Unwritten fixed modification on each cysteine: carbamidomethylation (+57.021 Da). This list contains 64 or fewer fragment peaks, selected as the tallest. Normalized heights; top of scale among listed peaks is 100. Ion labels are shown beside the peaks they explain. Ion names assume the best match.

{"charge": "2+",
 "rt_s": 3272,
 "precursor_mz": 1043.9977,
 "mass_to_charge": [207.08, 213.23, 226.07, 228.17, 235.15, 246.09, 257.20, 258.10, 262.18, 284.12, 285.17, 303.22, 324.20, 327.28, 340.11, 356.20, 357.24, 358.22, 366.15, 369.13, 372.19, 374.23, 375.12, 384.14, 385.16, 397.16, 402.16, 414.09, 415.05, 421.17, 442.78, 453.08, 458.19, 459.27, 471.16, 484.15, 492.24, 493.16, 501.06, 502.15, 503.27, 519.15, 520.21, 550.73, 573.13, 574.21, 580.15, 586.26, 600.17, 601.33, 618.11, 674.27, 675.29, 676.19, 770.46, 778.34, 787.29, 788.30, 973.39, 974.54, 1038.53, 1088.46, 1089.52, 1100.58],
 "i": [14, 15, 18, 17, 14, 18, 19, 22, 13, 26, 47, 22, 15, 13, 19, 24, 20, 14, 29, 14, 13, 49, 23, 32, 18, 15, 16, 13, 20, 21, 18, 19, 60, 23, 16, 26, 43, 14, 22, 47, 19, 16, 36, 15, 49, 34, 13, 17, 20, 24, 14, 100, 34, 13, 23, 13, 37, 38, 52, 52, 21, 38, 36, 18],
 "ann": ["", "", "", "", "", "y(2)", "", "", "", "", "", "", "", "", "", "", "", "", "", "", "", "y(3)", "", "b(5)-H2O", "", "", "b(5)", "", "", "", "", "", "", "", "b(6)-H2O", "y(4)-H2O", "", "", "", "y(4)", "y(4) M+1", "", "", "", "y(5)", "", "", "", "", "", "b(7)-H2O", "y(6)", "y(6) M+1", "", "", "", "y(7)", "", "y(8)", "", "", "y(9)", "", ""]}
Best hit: GTGSVSFFSEDWLTAQQAR
Certainty: 99%
Modified residues: none
Molecular formula: C92H135N25O31
Theoretical neutral mass: 2085.9756 Da
Error: +2.5 ppm
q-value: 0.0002
Protein's organism: Bacillus subtilis
Observed mass: 2085.981 Da
Residues whose order the peaks leave open: G1-V5, S6-E10, A18-R19

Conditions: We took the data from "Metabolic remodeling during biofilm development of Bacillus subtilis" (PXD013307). Species of origin: Bacillus subtilis subsp. subtilis NCIB 3610 = ATCC 6051 = DSM 10. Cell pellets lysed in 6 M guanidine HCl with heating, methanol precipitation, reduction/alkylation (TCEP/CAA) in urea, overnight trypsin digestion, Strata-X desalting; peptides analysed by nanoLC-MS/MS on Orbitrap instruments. Conditions of this sample: strain: NCIB 3610; material: pellicle biofilm cells; time: 32 h. The digest was prepared with trypsin. Tandem mass spectra were obtained by HCD. Fragment tolerance: 0.5 m/z.